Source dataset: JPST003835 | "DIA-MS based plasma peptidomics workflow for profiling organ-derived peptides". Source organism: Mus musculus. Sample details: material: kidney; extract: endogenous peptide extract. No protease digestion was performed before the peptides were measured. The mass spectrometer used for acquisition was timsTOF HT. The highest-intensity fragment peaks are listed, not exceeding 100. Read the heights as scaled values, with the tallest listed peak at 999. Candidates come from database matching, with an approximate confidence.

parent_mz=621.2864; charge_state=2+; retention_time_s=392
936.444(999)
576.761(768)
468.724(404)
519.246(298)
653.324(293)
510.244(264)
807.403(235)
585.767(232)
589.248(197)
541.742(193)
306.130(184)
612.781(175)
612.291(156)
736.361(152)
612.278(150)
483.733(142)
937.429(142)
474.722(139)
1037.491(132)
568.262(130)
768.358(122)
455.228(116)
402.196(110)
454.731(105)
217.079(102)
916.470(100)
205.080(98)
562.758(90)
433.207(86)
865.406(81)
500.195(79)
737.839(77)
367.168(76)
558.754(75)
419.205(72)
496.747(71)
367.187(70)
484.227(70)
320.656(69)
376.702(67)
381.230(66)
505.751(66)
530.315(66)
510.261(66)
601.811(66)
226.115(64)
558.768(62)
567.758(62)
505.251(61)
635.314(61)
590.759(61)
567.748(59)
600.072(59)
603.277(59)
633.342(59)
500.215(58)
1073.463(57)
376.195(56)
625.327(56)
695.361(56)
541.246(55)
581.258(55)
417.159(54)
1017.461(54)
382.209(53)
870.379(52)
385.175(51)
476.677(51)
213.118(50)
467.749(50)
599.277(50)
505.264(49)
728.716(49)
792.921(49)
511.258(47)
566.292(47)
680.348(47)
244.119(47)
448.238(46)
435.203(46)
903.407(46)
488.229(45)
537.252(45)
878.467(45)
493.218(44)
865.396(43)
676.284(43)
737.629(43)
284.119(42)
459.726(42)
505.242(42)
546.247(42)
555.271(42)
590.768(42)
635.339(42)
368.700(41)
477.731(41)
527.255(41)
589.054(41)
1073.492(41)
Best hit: APGPKDSPGETDA
Probability: 0.99
Molecular formula: C51H80N14O22
Precursor error: +0.9 ppm
Intensity explained: 52%
Backbone bonds with an ion: 9 of 12
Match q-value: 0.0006
Protein match: Glutaminase kidney isoform, mitochondrial (Gls, D3Z7P3)
Residues: 107-119
Annotation: y(2) = 205.08 | internal TD = 217.08 | b(3) = 226.12 | y(3) = 306.13 | b(8)-NH3 2+ = 367.19 | y(4)-H2O = 417.16 | b(10)-H2O 2+ = 459.73 | b(10) 2+ = 468.72 | internal PGETD = 500.20 | y(10)-NH3 2+ = 500.22 | b(11)-H2O 2+ = 510.24 | b(11) 2+ = 519.25 | y(11) 2+ = 537.25 | b(6) = 566.29 | b(12)-H2O 2+ = 567.76 | b(12) 2+ = 576.76 | y(12) 2+ = 585.77 | y(6) = 589.25 | precursor-H2O 2+ = 612.28 | precursor-NH3 2+ = 612.78 | a(7) = 625.33 | b(7)-H2O = 635.31 | b(7) = 653.32 | y(7) = 676.28 | b(9) = 807.40 | b(10) = 936.44 | b(11) = 1037.49 | y(11) = 1073.46